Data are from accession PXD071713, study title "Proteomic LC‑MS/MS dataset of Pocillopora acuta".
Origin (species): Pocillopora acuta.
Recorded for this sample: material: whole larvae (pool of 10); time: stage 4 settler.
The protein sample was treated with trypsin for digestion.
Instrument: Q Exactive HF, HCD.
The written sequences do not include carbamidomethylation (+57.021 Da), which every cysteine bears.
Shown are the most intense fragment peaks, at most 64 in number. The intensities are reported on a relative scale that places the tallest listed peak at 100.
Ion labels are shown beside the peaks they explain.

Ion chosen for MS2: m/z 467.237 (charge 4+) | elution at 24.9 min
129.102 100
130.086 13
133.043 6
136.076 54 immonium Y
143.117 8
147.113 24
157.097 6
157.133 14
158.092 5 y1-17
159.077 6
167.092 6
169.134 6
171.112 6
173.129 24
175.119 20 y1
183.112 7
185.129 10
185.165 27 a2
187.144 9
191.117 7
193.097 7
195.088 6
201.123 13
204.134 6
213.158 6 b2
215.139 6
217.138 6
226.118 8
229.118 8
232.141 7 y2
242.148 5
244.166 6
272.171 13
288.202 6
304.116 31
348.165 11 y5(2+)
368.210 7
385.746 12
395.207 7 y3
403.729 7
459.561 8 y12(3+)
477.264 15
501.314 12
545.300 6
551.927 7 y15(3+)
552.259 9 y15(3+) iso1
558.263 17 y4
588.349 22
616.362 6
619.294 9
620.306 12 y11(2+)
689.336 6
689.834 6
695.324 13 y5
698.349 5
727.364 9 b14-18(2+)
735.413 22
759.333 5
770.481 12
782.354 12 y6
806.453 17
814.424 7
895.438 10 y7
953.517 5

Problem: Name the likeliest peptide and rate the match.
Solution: VIGYGHSTGVLSHYYGR
Est. probability: 99%
Other possibilities: nothing close
Probably co-isolated: VKDKDVEVFAFSTKPR [z=4] - 272.171 [y2], 501.314 [y4], 735.413 [y6], 806.453 [y7], 814.424 [b7], 953.517 [y8]